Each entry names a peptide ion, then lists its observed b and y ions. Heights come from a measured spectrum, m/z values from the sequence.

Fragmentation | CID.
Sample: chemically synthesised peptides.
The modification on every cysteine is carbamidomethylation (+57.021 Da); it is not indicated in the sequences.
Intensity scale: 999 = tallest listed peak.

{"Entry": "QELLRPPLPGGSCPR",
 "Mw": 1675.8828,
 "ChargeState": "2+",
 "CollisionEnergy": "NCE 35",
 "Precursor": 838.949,
 "mass": [258.108, 272.172, 365.669, 371.193, 422.211, 432.202, 470.737, 474.287, 484.277, 519.234, 519.263, 551.324, 576.256, 597.314, 623.351, 633.277, 640.378, 653.856, 703.366, 710.398, 730.330, 737.430, 774.919, 834.483, 843.414, 940.467, 947.567, 1037.520, 1044.620, 1101.641, 1158.663, 1193.621, 1245.695, 1306.705, 1405.726, 1419.789, 1502.778, 1548.832],
 "ab": [9, 39, 10, 57, 4, 16, 3, 7, 18, 63, 63, 6, 14, 41, 133, 18, 229, 34, 60, 580, 171, 19, 104, 2, 4, 58, 106, 999, 4, 22, 22, 14, 18, 6, 57, 3, 16, 4],
 "annotation": ["b(2)", "y(2)", "y(7)++", "b(3)", "y(8)++", "y(3)", "y(9)++", "b(8)++", "b(4)", "y(4)", "y(10)++", "b(10)++", "y(5)", "y(11)++", "b(12)++", "y(6)", "b(5)", "y(12)++", "b(13)++", "y(13)++", "y(7)", "b(6)", "y(14)++", "b(7)", "y(8)", "y(9)", "b(8)", "y(10)", "b(9)", "b(10)", "b(11)", "y(11)", "b(12)", "y(12)", "b(13)", "y(13)", "b(14)", "y(14)"]}

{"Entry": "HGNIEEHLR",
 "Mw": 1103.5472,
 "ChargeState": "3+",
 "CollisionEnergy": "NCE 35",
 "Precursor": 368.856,
 "mass": [98.047, 155.069, 175.119, 195.088, 211.611, 213.135, 276.132, 277.656, 288.203, 309.131, 342.177, 398.719, 409.183, 422.215, 425.262, 455.741, 465.725, 484.251, 551.257, 554.305, 680.300, 683.347, 796.431, 817.359],
 "ab": [1, 7, 230, 114, 10, 487, 72, 476, 627, 219, 47, 81, 292, 999, 780, 95, 66, 829, 820, 850, 220, 159, 21, 10],
 "annotation": ["b(2)++", "b(3)++", "y(1)", "b(2)", "b(4)++", "y(3)++", "b(5)++", "y(4)++", "y(2)", "b(3)", "y(5)++", "y(6)++", "b(7)++", "b(4)", "y(3)", "y(7)++", "b(8)++", "y(8)++", "b(5)", "y(4)", "b(6)", "y(5)", "y(6)", "b(7)"]}

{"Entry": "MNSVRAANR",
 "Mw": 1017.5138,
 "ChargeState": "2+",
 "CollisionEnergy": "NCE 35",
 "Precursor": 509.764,
 "mass": [175.119, 246.091, 289.162, 333.123, 360.199, 387.222, 432.191, 444.244, 587.337, 588.292, 659.329, 730.366, 773.438, 844.409],
 "ab": [287, 191, 78, 215, 202, 173, 378, 614, 46, 193, 117, 251, 63, 999],
 "annotation": ["y(1)", "b(2)", "y(2)", "b(3)", "y(3)", "y(7)++", "b(4)", "y(8)++", "y(5)", "b(5)", "b(6)", "b(7)", "y(7)", "b(8)"]}